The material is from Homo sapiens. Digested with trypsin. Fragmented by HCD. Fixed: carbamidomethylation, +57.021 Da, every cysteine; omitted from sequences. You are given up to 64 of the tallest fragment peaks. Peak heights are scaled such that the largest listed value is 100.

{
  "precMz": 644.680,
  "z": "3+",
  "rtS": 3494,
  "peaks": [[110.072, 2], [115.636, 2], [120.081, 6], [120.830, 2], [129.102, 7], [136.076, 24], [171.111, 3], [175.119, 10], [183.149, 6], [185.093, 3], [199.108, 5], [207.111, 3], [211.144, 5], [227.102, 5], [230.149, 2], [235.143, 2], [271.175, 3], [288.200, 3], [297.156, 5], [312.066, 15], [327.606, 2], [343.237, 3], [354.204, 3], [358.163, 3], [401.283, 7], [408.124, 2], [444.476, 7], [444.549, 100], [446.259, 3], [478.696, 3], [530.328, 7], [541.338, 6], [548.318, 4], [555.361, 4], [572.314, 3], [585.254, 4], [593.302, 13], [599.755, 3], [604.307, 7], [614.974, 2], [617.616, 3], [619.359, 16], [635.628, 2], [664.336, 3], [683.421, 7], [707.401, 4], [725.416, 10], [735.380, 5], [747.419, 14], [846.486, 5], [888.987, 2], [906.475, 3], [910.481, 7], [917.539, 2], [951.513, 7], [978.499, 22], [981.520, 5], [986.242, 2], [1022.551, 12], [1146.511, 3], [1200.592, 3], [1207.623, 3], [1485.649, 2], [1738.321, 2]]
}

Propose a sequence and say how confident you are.
KTLPTPSPEAYQAM(ox)LLR [99%]

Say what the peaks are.
- Y immonium, 136.076
- y1, 175.119
- b2, 230.149
- b5^2+, 271.175
- y2, 288.200
- b3, 343.237
- b7-H2O^2+, 354.204
- y3, 401.283
- b5, 541.338
- y4, 548.318
- y5-CH4SO, 555.361
- y10-CH4SO^2+, 572.314
- b11^2+, 593.302
- y10^2+, 604.307
- y5, 619.359
- y6-CH4SO, 683.421
- b7-H2O, 707.401
- b7, 725.416
- y6, 747.419
- y7-CH4SO, 846.486
- y7, 910.481
- b9, 951.513
- y8, 981.520
- b10, 1022.551
- y10, 1207.623